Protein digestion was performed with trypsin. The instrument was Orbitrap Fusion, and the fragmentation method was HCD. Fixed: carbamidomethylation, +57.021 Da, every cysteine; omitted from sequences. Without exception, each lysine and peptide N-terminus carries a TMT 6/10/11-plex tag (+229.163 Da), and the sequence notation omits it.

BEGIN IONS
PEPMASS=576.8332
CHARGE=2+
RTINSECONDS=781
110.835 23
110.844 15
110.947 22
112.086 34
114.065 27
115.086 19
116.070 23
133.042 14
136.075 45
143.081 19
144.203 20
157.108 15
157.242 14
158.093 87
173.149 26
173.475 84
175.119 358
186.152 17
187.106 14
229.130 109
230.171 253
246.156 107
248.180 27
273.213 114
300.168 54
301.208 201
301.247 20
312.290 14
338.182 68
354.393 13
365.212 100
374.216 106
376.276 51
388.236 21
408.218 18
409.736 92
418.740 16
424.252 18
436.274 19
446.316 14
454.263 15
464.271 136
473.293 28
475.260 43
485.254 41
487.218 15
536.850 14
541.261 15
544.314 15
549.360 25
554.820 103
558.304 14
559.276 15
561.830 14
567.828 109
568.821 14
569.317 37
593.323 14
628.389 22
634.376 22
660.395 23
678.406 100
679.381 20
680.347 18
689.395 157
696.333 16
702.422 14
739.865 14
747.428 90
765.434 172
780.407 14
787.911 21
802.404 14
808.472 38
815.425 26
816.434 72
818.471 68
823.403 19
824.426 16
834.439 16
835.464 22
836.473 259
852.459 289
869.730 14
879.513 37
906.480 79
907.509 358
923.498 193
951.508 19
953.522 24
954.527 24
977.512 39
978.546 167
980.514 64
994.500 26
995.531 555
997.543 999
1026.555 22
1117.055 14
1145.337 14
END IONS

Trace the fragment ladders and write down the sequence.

Neutral precursor mass: 1151.652 Da, from m/z 576.8332 at charge 2+.

y ladder (C-terminus first), start = water + proton (19.018):
y1 175.119: +156.101 = R
y2 246.156: +71.037 = A
y? 475.260: +229.104 = a gap that fits Q + T (order open)
y? 689.395: +214.135 = a gap that fits L/I + T (order open)
y? 852.459: +163.064 = Y
MH+ exceeds the last y ion by 300.20, corresponding to A with the terminal +229.16

The b series goes from the N-terminus, and its starting value is a proton (1.007):
b1 301.208: +300.201 = A with the terminal +229.16
b2 464.271: +163.063 = Y
b4 678.406: +214.135 = a gap that fits L/I + T (order open)
b5 765.434: +87.028 = S
b6 836.473: +71.039 = A
b7 907.509: +71.036 = A
b8 978.546: +71.037 = A
(MH+ - H2O) less the final b ion: 156.10 = R

Putting the steps together: AY[214.135 Da]SAAAR. This is not a full sequence.

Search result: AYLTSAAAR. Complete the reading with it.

- LT: calculated 214.132, observed 214.135
Whole peptide: calculated 1151.650 Da, measured 1151.652.

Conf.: almost certain
Peak assignments:
* 175.12 = y1
* 907.51 = b7
* 852.46 = y8
* 836.47 = b6
* 230.17 = intact tag
* 301.21 = b1
* 765.43 = b5
* 978.55 = b8
* 689.40 = y7
* 464.27 = b2
* 273.21 = a1
* 229.13 = y2-NH3
* 567.83 = precursor-H2O++
* 246.16 = y2
* 678.41 = b4
* 747.43 = b5-H2O
* 158.09 = y1-NH3
* 300.17 = y3-NH3
* 136.08 = imm(Y)
* 475.26 = y5
* 808.47 = a6
* 879.51 = a7
* 112.09 = imm(R-NH3)
* 549.36 = a3
* 660.40 = b4-H2O
* 115.09 = int. AA-CO
* 436.27 = a2
* 143.08 = int. AA
* 157.11 = y1-H2O
* 558.30 = y6-H2O